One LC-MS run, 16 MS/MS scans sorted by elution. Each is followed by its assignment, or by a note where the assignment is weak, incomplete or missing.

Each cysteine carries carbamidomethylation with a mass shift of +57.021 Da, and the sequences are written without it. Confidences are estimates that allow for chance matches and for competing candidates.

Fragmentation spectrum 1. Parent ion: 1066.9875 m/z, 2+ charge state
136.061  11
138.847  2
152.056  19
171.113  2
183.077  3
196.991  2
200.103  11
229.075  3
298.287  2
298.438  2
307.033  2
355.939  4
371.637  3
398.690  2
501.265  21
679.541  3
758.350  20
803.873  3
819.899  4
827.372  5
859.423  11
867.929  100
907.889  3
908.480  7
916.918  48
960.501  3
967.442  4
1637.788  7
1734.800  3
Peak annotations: 501.265 -> y4; 758.350 -> y6; 916.918 -> y17++; 967.442 -> y18++; 200.103 -> b2; 827.372 -> y7-H3PO4; 1637.788 -> y16-H3PO4; 867.929 -> y17-H3PO4++; 183.077 -> b2-NH3
Best candidate: AQTPPGPSLSGSKS(+79.97)PCPQEK
Match probability: 80%
Other contenders: another sequence or form (confidence 20%)

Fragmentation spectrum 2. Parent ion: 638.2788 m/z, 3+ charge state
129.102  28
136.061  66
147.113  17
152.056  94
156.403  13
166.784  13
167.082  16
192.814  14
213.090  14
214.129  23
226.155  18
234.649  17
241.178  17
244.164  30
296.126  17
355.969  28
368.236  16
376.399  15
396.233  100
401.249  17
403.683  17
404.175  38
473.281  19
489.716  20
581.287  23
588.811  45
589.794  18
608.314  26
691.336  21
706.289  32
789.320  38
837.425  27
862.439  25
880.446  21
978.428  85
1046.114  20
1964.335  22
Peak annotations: 147.113 -> y1; 244.164 -> y2; 213.090 -> y3++; 978.428 -> y9; 489.716 -> y9++; 214.129 -> b2; 706.289 -> b6; 404.175 -> b7++; 129.102 -> y1-H2O; 226.155 -> y2-H2O; 296.126 -> y5-H2O++; 880.446 -> y9-H3PO4; 396.233 -> b4-H3PO4; 608.314 -> b6-H3PO4; 789.320 -> b7-H2O; 837.425 -> b8-H3PO4
Best candidate: RGS(+79.97)LPDTQPSQGPST(+79.97)PK
Match probability: 45%
Other contenders: RGS(+79.97)LPDTQPSQGPS(+79.97)TPK (confidence 40%); RGS(+79.97)LPDTQPS(+79.97)QGPSTPK (confidence 15%)
The fragments leave the site open.

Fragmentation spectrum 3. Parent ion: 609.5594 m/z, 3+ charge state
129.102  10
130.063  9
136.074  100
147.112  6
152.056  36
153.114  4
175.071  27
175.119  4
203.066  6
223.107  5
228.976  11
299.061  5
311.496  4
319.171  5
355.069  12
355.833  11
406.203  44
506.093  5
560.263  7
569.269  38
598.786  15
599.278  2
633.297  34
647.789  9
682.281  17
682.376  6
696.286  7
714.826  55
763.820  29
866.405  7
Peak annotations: 175.119 -> y1; 319.171 -> y3; 406.203 -> y4; 569.269 -> y5; 203.066 -> b2; 866.405 -> y8-H3PO4; 598.786 -> y11-H3PO4++; 682.281 -> y12-H3PO4++; 763.820 -> y13-H3PO4++; 175.071 -> a2; 136.074 -> Y immonium
Best candidate: DSYS(+79.97)SSRS(+79.97)DLYSSGR
Match probability: 45%
Other contenders: DSYS(+79.97)SS(+79.97)RSDLYSSGR (confidence 25%); DSYS(+79.97)S(+79.97)SRSDLYSSGR (confidence 20%)
The fragments leave the site open.

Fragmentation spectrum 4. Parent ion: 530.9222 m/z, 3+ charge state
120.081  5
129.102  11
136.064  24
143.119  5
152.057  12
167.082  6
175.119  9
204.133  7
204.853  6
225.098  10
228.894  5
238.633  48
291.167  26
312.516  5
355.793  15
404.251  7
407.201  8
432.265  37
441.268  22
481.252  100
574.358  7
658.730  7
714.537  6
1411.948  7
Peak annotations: 204.133 -> y2; 291.167 -> y3; 404.251 -> y4; 574.358 -> y6; 225.098 -> b2; 129.102 -> y1-H2O; 407.201 -> b4-H3PO4
Best candidate: SHLS(+79.97)PEQGTGIISGK
Match probability: 80%
Other contenders: another sequence or form (confidence 20%)

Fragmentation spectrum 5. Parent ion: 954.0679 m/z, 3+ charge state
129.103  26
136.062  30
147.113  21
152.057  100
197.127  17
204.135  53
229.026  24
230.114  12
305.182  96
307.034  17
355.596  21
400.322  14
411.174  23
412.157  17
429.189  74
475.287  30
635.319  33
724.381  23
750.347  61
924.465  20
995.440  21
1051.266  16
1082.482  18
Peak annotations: 147.113 -> y1; 204.135 -> y2; 305.182 -> y3; 475.287 -> y5; 635.319 -> y6; 750.347 -> y7; 995.440 -> y9; 429.189 -> b3; 724.381 -> b6; 924.465 -> b8; 129.103 -> y1-H2O; 197.127 -> internal PV; 230.114 -> internal TQ
Best candidate: QYHPVVEATQNTES(+79.97)NSNMDCGLTGK
Match probability: 35%
Other contenders: QYHPVVEATQNT(+79.97)ESNSNMDCGLTGK (confidence 20%); QYHPVVEAT(+79.97)QNTESNSNMDCGLTGK (confidence 20%); QYHPVVEATQNTESNS(+79.97)NMDCGLTGK (confidence 15%)
The fragments leave the site open.

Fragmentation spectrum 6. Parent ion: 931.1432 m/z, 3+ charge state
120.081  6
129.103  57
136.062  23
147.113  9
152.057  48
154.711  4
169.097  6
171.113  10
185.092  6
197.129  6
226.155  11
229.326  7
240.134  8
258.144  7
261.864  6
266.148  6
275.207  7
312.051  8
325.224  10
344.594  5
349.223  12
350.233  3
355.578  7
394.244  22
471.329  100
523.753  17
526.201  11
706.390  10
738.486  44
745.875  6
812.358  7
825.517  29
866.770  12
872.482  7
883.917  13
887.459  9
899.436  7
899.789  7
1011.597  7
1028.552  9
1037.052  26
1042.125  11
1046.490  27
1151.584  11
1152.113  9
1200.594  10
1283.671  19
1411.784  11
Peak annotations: 147.113 -> y1; 275.207 -> y2; 471.329 -> y4; 738.486 -> y7; 825.517 -> y8; 1011.597 -> y9; 226.155 -> b2; 394.244 -> b4; 129.103 -> y1-H2O; 1283.671 -> b13-H3PO4; 266.148 -> internal PPA; 325.224 -> internal PVK
Best candidate: KPPAPPS(+79.97)PVQSQSPSTNWSPAVPVKK
Match probability: 30%
Other contenders: KPPAPPSPVQSQSPS(+79.97)TNWSPAVPVKK (confidence 25%); KPPAPPSPVQSQS(+79.97)PSTNWSPAVPVKK (confidence 15%); KPPAPPSPVQSQSPST(+79.97)NWSPAVPVKK (confidence 15%); another sequence or form (confidence 15%)
The fragments leave the site open.

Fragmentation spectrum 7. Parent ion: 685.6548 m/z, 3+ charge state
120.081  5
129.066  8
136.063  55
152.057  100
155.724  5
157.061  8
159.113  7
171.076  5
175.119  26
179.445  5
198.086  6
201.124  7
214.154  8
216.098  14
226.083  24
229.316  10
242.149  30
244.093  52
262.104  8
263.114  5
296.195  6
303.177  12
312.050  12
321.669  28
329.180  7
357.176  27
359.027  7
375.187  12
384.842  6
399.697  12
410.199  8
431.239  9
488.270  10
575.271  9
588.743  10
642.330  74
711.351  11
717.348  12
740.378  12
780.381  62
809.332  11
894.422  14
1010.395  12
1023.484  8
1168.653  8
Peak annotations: 175.119 -> y1; 303.177 -> y2; 431.239 -> y3; 642.330 -> y5; 321.669 -> y5++; 809.332 -> y6; 1010.395 -> y8; 262.104 -> b3; 375.187 -> b4; 488.270 -> b5; 711.351 -> y6-H3PO4; 399.697 -> y7-H3PO4++; 157.061 -> b2-H2O; 244.093 -> b3-H2O; 357.176 -> b4-H2O
Best candidate: SSSLIQLTSQNSS(+79.97)PNQQR
Match probability: 99%
Other contenders: none in contention
Calculated mass: 2053.9430 Da

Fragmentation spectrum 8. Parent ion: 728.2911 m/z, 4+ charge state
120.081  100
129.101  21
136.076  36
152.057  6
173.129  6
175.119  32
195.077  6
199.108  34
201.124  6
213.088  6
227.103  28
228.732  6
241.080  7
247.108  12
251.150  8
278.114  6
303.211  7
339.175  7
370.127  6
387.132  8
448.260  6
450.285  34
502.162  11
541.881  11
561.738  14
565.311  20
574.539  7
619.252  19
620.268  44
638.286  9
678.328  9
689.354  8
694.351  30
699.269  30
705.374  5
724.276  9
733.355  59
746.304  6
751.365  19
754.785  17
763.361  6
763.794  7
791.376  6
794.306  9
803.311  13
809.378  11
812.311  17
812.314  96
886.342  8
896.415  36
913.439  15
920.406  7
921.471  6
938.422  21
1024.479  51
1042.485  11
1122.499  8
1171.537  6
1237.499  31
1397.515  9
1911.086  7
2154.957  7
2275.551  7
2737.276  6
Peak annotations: 175.119 -> y1; 303.211 -> y2; 450.285 -> y3; 565.311 -> y4; 694.351 -> y5; 809.378 -> y6; 938.422 -> y7; 574.539 -> y13+++; 638.286 -> b5; 751.365 -> b6; 1042.485 -> b8; 791.376 -> y6-H2O; 920.406 -> y7-H2O; 561.738 -> y9-H3PO4++; 1237.499 -> y10-H3PO4; 619.252 -> y10-H3PO4++; 1397.515 -> y11-H3PO4; 699.269 -> y11-H3PO4++; 763.794 -> y12-H3PO4++; 812.314 -> y13-H3PO4++; 241.080 -> b2-H2O; 370.127 -> b3-H2O; 620.268 -> b5-H2O; 733.355 -> b6-H2O; 896.415 -> b7-H2O; 1024.479 -> b8-H2O; 1171.537 -> b9-H2O; 199.108 -> internal PE-CO; 227.103 -> internal PE; 251.150 -> internal IH; 387.132 -> internal PEC; 502.162 -> internal PECD; 120.081 -> F immonium; 136.076 -> Y immonium
Best candidate: EEEIHIYQFPECDS(+79.97)DEDEDFKR
Match probability: 99%
Other contenders: none in contention
Calculated mass: 2909.1375 Da

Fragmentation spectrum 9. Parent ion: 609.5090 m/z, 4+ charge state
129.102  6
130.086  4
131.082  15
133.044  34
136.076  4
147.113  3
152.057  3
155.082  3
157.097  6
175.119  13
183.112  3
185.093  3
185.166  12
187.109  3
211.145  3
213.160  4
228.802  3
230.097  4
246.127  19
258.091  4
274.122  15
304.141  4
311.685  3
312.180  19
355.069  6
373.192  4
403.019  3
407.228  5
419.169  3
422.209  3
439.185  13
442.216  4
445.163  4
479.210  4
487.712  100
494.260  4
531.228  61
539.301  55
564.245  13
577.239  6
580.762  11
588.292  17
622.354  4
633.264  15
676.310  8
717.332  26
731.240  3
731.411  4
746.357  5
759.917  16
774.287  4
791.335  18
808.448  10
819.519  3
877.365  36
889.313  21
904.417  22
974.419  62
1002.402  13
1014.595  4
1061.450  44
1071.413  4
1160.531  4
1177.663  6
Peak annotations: 175.119 -> y1; 312.180 -> y2; 588.292 -> y4; 717.332 -> y5; 877.365 -> y6; 439.185 -> y6++; 974.419 -> y7; 487.712 -> y7++; 1061.450 -> y8; 531.228 -> y8++; 1160.531 -> y9; 580.762 -> y9++; 774.287 -> b7; 889.313 -> b8; 445.163 -> b8++; 1002.402 -> b9; 577.239 -> b6-H3PO4; 676.310 -> b7-H3PO4; 791.335 -> b8-H3PO4; 904.417 -> b9-H3PO4; 131.082 -> a2; 157.097 -> internal SP-CO; 185.093 -> internal SP; 185.166 -> internal LV-CO; 187.109 -> internal VS; 213.160 -> internal LV; 230.097 -> internal PC-CO; 246.127 -> internal LC-CO; 258.091 -> internal PC; 274.122 -> internal LC; 373.192 -> internal CLV; 564.245 -> internal PHDVD; 133.044 -> C(cam) immonium
Best candidate: SAS(+79.97)PHDVDLCLVSPCEFEHR
Match probability: 75%
Other contenders: S(+79.97)ASPHDVDLCLVSPCEFEHR (confidence 25%)
The fragments leave the site open.

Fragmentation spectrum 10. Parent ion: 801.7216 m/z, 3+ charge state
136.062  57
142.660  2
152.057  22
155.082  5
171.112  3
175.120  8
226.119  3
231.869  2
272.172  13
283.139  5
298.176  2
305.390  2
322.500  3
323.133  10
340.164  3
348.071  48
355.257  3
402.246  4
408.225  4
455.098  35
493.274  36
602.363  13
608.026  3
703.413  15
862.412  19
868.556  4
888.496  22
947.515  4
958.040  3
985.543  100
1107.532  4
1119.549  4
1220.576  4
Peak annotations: 175.120 -> y1; 402.246 -> y3; 602.363 -> y5; 703.413 -> y6; 888.496 -> y8; 985.543 -> y9; 493.274 -> y9++; 862.412 -> y15++; 340.164 -> b4; 1107.532 -> y21-H2O++; 323.133 -> b4-NH3; 155.082 -> internal GP; 171.112 -> internal LG; 226.119 -> internal GPA; 283.139 -> internal PGQ
Best candidate: NGPALGGLSCS(+79.97)PNLPGQTTVQVR
Match probability: 80%
Other contenders: NGPALGGLS(+79.97)CSPNLPGQTTVQVR (confidence 10%)
The fragments leave the site open.

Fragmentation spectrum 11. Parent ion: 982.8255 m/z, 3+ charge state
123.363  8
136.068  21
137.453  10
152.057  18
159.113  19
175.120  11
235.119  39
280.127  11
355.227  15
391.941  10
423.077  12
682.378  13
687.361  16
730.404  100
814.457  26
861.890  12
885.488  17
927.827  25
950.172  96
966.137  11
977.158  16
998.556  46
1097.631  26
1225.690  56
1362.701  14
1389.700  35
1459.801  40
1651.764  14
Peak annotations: 175.120 -> y1; 885.488 -> y8; 998.556 -> y9; 1097.631 -> y10; 1225.690 -> y11; 1459.801 -> y13; 730.404 -> y13++; 814.457 -> y15++; 1389.700 -> b12-H3PO4; 950.172 -> precursor-H3PO4+++; 977.158 -> precursor-NH3+++; 235.119 -> internal PH
Best candidate: S(+79.97)PNREWEVLQPAPHQVITNLPEGVR
Match probability: 90%
Other contenders: none in contention
Calculated mass: 2945.4549 Da

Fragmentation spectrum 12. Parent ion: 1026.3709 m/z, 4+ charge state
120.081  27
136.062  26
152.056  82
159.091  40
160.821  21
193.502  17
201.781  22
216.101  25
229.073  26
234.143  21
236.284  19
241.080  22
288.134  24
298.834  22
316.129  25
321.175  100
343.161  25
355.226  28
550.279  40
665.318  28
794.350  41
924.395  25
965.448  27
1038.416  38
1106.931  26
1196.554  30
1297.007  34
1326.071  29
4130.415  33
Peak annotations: 234.143 -> y2; 321.175 -> y3; 550.279 -> y5; 794.350 -> y7; 1038.416 -> y9; 316.129 -> b2; 288.134 -> a2; 120.081 -> F immonium; 159.091 -> W immonium
Best candidate: WELFDQHEES(+79.97)EEEENQNQEEES(+79.97)EDEEDTQSSK
Match probability: 60%
Other contenders: another sequence or form (confidence 40%)

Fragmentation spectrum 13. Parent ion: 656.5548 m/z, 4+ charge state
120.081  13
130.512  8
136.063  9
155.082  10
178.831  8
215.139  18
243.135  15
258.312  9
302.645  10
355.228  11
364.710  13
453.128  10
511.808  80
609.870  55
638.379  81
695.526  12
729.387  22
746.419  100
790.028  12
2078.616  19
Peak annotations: 511.808 -> y9++; 609.870 -> y11++; 638.379 -> y12++; 746.419 -> y14++; 155.082 -> internal GP; 215.139 -> internal TI
Best candidate: TS(+79.97)PCQS(+79.97)PTISEGPVPSLPIRPSR
Match probability: 45%
Other contenders: another sequence or form (confidence 55%)

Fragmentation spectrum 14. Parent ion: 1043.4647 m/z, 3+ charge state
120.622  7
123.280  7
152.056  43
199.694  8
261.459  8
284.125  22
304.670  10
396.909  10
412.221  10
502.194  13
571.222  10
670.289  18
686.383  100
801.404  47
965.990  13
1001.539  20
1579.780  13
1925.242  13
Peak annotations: 686.383 -> y6; 801.404 -> y7; 1001.539 -> y9; 284.125 -> b3; 502.194 -> b5; 571.222 -> b6-H2O; 670.289 -> b7-H2O; 412.221 -> internal PQSV
Best candidate: DPAMSSVTLT(+79.97)PPTS(+79.97)PEEVQTVDPQSVQK
Match probability: 30%
Other contenders: DPAMSS(+79.97)VTLTPPTS(+79.97)PEEVQTVDPQSVQK (confidence 5%); another sequence or form (confidence 65%)
The fragments leave the site open.

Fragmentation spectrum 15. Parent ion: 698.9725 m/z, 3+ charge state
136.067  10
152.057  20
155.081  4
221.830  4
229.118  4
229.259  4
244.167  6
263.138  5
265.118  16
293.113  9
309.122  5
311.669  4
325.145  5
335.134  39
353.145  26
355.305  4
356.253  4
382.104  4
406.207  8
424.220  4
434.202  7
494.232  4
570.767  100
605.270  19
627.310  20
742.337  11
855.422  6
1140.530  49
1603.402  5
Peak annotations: 244.167 -> y2; 605.270 -> y5; 742.337 -> y6; 855.422 -> y7; 1140.530 -> y10; 570.767 -> y10++; 627.310 -> y11++; 353.145 -> b4-H3PO4; 155.081 -> a2; 229.118 -> internal VE; 265.118 -> internal EY-CO; 293.113 -> internal EY
Best candidate: (-17.03)-QAS(+79.97)TVEYLPGMLHSNCPK
Match probability: 45%
Other contenders: (-17.03)-QASTVEY(+79.97)LPGMLHSNCPK (confidence 25%); (-17.03)-QAST(+79.97)VEYLPGMLHSNCPK (confidence 20%)
The fragments leave the site open.

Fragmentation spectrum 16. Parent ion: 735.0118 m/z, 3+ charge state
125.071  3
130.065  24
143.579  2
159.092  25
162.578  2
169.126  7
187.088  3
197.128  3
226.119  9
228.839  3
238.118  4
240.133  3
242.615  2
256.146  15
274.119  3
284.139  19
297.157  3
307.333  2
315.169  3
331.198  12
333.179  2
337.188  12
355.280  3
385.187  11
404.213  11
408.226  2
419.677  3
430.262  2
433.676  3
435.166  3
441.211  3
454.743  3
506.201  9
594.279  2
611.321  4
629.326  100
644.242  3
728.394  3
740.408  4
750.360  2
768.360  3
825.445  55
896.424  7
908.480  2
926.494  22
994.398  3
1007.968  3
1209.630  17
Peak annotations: 333.179 -> y3; 404.213 -> y4; 629.326 -> y6; 315.169 -> y6++; 728.394 -> y7; 825.445 -> y8; 926.494 -> y9; 1209.630 -> y11; 435.166 -> b4; 506.201 -> b5; 994.398 -> b9; 611.321 -> y6-H2O; 908.480 -> y9-H2O; 454.743 -> y9-H2O++; 238.118 -> b3-H3PO4; 337.188 -> b4-H3PO4; 408.226 -> b5-H3PO4; 768.360 -> b8-H3PO4; 896.424 -> b9-H3PO4; 197.128 -> internal PV; 226.119 -> internal QP; 256.146 -> internal PW-CO; 274.119 -> internal SW; 284.139 -> internal PW; 297.157 -> internal PQA; 385.187 -> internal PWT; 159.092 -> W immonium
Best candidate: APS(+79.97)VASSWQPWTPVPQAGEK
Match probability: 98%
Other contenders: none in contention
Calculated mass: 2202.0147 Da

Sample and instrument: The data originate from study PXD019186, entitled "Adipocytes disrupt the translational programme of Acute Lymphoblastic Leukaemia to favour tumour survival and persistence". Taxonomy: Homo sapiens. Conditions of this sample: strain: Nalm-6; material: leukaemia cells isolated from co-culture; health: acute lymphoblastic leukaemia; medium: RPMI 1640 with 10% FBS; extract: phosphopeptides (TiO2 enrichment). The proteins had been digested by trypsin. Instrument | Q Exactive.